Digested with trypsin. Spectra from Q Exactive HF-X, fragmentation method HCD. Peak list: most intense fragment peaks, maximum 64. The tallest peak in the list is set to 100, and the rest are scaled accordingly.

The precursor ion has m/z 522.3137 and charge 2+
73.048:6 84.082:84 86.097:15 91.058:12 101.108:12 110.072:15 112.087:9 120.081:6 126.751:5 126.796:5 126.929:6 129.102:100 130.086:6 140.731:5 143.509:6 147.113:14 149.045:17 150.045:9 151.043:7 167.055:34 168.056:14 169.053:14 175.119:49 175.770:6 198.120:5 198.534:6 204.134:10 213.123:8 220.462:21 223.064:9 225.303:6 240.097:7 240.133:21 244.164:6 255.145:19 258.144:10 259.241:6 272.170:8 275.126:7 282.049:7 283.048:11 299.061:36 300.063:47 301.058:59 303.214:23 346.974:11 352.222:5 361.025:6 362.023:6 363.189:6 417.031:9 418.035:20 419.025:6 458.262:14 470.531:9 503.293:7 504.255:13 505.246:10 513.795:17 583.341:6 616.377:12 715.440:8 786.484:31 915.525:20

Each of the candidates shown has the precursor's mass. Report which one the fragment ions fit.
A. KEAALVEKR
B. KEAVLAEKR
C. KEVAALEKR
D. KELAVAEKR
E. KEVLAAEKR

Candidate B: KEAVLAEKR. Matched b and y fragment ions: 7 for A, 9 for B, 7 for C, 7 for D and 7 for E.

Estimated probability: 99%
Peak labels: [(84.08, "immonium K-NH3"), (86.10, "immonium L/I"), (101.11, "a1"), (112.09, "immonium R-NH3"), (175.12, "y1"), (240.13, "b2-H2O"), (258.14, "b2"), (303.21, "y2"), (458.26, "y8++"), (503.29, "y4"), (513.80, "precursor-NH3++"), (616.38, "y5"), (715.44, "y6"), (786.48, "y7"), (915.53, "y8")]